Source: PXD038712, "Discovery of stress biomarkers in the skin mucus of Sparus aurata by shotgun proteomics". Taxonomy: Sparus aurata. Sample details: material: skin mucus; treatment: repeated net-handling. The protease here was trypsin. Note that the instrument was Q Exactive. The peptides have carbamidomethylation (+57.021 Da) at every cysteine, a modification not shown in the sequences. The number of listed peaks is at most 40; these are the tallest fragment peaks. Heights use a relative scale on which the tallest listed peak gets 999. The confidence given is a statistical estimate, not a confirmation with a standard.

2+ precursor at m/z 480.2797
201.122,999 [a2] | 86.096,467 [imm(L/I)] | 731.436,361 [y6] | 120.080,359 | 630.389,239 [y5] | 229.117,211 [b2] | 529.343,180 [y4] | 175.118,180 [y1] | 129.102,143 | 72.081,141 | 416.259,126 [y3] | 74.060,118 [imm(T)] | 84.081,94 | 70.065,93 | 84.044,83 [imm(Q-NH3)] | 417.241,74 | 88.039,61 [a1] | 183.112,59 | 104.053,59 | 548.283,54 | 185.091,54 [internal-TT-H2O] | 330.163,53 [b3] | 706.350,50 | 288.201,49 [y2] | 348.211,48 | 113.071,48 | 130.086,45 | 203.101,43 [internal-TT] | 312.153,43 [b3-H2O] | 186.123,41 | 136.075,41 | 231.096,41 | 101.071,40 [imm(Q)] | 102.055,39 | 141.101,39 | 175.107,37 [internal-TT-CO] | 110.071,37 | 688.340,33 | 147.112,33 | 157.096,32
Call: DLTTLQLR
ID confidence: 0.99
Close rivals: none found
PTMs: none; Elemental formula: C41H74N12O14; Mass error: +0.1 ppm; Cleavages seen: 6 of 7; Species: Sparus aurata